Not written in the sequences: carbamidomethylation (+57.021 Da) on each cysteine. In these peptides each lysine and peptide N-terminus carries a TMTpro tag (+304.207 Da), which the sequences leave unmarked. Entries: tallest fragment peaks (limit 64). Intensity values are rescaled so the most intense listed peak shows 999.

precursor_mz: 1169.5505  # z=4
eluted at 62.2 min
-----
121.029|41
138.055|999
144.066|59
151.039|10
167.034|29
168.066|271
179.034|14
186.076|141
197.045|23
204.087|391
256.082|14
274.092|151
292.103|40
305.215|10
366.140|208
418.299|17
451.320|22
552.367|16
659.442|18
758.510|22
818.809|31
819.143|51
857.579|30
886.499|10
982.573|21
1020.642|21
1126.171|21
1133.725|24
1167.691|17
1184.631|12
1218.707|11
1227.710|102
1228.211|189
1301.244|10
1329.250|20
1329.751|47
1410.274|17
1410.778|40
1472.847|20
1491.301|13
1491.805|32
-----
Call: not identified
Observed mass: 4674.173 Da

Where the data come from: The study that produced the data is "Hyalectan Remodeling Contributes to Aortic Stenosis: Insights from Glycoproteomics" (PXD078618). Organism of origin: Homo sapiens. Sample conditions: material: aortic valve leaflet; extract: guanidine HCl extract, glycopeptide enriched (HILIC-Z); multiplexed groups: control valve, noncalcified and calcified regions of diseased valve, pooled reference. The digest was prepared with trypsin. Peptides were fragmented with HCD and the spectra were recorded on Orbitrap Ascend.